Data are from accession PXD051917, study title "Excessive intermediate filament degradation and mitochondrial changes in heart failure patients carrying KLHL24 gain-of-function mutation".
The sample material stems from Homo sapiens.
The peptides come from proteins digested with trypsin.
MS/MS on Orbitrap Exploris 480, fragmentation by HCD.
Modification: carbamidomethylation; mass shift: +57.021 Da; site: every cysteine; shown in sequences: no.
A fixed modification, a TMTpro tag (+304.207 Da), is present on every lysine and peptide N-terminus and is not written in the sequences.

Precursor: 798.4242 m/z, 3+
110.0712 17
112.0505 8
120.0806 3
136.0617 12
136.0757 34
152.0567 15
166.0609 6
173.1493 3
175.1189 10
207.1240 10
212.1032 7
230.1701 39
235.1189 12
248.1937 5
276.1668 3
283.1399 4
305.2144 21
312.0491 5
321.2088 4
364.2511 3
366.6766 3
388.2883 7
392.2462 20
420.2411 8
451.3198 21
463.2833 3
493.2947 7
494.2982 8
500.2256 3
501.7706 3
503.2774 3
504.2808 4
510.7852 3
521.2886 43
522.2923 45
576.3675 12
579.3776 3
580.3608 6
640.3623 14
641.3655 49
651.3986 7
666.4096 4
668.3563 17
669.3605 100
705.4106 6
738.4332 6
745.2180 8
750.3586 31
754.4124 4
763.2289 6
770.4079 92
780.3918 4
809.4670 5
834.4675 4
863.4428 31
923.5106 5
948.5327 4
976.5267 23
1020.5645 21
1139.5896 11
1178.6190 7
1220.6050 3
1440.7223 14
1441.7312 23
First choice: DNTDLIYPHPNASAEK
Match confidence: probable, 95%
Modifications: only the fixed ones
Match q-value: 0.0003
Species: Homo sapiens
What each peak is: [(451.3198, "y1 +K"), (580.3608, "y2 +E"), (651.3986, "y3 +A"), (738.4332, "y4 +S"), (809.4670, "y5 +A"), (923.5106, "y6 +N"), (1020.5645, "y7 +P"), (510.7852, "y7²⁺"), (420.2411, "b1 +D"), (750.3586, "b4 +NTD"), (863.4428, "b5 +L"), (976.5267, "b6 +I"), (1139.5896, "b7 +Y"), (392.2462, "a1"), (948.5327, "a6"), (283.1399, "internal PNA"), (110.0712, "immonium H"), (136.0757, "immonium Y"), (305.2144, "cleaved tag")]